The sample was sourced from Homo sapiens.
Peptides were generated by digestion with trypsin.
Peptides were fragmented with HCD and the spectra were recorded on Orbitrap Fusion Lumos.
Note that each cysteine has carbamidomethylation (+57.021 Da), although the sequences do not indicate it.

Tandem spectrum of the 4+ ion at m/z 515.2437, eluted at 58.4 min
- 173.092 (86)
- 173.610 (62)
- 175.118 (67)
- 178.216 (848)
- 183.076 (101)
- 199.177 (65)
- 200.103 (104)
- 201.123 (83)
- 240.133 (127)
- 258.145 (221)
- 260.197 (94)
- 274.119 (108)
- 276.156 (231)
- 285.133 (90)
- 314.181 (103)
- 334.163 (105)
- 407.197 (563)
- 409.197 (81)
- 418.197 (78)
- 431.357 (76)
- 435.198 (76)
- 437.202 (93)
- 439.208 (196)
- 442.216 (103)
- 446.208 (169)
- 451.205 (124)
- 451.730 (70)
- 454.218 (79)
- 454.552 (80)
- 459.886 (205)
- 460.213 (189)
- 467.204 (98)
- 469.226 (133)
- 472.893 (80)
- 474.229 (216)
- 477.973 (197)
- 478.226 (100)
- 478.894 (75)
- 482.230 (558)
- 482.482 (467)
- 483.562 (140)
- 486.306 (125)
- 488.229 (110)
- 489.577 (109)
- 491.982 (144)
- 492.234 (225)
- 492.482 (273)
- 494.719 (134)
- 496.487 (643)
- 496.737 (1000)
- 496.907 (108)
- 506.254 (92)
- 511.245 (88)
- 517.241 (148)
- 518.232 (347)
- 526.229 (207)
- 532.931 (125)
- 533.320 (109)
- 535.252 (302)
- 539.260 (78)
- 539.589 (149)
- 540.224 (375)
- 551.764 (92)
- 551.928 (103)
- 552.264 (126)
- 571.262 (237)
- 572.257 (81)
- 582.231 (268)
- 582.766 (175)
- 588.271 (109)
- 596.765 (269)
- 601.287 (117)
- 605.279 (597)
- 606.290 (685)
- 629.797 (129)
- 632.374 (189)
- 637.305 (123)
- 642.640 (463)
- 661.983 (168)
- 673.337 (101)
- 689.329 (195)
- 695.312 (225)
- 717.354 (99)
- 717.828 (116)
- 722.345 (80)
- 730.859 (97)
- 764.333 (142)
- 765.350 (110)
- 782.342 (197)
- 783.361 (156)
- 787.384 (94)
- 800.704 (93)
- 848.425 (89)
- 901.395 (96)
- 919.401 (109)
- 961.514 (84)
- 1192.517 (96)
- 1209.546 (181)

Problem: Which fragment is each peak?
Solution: 276.156 -> y2 +EK | 407.197 -> y3 +M | 535.252 -> y4 +Q | 606.290 -> y5 +A | 848.425 -> y6 +K[+114.0429] | 961.514 -> y7 +L | 629.797 -> y9^2 +HC | 787.384 -> y12^2 +DIS | 258.145 -> y2-H2O | 517.241 -> y4-H2O | 518.232 -> y4-NH3 | 588.271 -> y5-H2O | 552.264 -> y8-H2O^2 | 183.076 -> b2-H2O | 467.204 -> b4-H2O | 582.231 -> b5-H2O | 695.312 -> b6-H2O | 782.342 -> b7-H2O | 919.401 -> b8-H2O | 460.213 -> b8-H2O^2 | 540.224 -> b9-H2O^2 | 1192.517 -> b10-H2O | 596.765 -> b10-H2O^2 | 717.828 -> b11-H2O^2 | 173.092 -> a2

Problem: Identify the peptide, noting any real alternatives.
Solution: EAFHDISHCLK[+114.0429]AQMEK (99%)